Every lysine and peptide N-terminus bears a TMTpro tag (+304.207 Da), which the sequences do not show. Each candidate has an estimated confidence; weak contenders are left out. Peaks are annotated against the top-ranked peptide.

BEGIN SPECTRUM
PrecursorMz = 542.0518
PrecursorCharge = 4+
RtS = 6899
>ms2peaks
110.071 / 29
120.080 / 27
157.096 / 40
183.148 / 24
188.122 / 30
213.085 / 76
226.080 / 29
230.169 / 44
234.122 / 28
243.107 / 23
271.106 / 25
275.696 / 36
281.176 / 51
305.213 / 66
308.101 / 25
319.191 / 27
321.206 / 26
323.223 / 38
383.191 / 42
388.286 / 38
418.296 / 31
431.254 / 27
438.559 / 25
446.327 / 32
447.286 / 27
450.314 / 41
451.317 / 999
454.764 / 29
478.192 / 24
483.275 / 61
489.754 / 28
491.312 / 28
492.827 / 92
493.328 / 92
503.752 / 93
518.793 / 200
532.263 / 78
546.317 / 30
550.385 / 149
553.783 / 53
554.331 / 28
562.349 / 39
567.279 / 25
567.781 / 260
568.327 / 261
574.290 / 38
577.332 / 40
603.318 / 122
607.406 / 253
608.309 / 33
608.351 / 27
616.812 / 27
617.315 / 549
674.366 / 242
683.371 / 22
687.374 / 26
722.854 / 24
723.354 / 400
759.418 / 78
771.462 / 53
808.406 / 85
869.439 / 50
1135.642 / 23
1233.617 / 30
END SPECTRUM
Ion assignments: 451.32 = y1; 550.39 = y2; 275.70 = y2²⁺; 607.41 = y3; 869.44 = b6; 503.75 = b7²⁺; 532.26 = b8²⁺; 567.78 = b9²⁺; 1233.62 = b10; 617.32 = b10²⁺; 723.35 = b12²⁺; 808.41 = b14²⁺; 431.25 = b2-H3PO4; 771.46 = b6-H3PO4; 454.76 = b7-H3PO4²⁺; 483.28 = b8-H3PO4²⁺; 518.79 = b9-H3PO4²⁺; 1135.64 = b10-H3PO4; 568.33 = b10-H3PO4²⁺; 608.31 = b10-H2O²⁺; 674.37 = b12-H3PO4²⁺; 759.42 = b14-H3PO4²⁺; 157.10 = internal GV; 213.09 = internal PD; 383.19 = internal AVPD; 110.07 = Imm-H; 305.21 = cleaved tag
Possible peptides: {"GS[+79.9663]GLGLHGAVPDIGVK": "more likely than not"}
Measured neutral mass: 2164.178 Da

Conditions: Conditions of this sample: fraction: 5. Proteins were subjected to digestion with trypsin. How were the ions fragmented? By HCD.